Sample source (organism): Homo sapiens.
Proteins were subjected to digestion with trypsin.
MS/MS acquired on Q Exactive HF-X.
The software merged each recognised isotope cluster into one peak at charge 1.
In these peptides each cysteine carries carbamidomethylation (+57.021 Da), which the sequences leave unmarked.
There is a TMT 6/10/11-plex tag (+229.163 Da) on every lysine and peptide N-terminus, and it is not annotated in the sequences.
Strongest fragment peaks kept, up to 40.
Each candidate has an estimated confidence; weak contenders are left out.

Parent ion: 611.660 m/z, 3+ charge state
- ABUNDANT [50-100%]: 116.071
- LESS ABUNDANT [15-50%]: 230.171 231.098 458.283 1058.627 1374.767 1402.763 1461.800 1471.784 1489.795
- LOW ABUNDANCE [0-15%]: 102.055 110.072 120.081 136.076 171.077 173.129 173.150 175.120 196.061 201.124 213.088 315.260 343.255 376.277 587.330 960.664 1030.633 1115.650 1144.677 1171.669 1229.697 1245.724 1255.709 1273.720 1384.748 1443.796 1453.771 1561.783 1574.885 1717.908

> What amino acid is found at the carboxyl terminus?
Proline, i.e. P.

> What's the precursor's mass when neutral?
1831.958 Da. Working: subtract the proton mass 1.00728 from the m/z, then multiply by 3.

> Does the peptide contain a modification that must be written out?
Negative.

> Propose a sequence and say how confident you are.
{"LDENKGGTESLDP": "99%"}

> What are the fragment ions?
{"E immonium": 102.055, "y1": 116.071, "internal SL-CO": 173.129, "internal SL": 201.124, "y2-H2O": 213.088, "whole tag": 230.171, "y2": 231.098, "a1": 315.260, "b1": 343.255, "b2": 458.283, "b3": 587.330, "a5": 1030.633, "b5": 1058.627, "b6": 1115.650, "a8": 1245.724, "b8-H2O": 1255.709, "b8": 1273.720, "a9": 1374.767, "b9-H2O": 1384.748, "b9": 1402.763, "a10": 1461.800, "b10-H2O": 1471.784, "b10": 1489.795, "b12": 1717.908}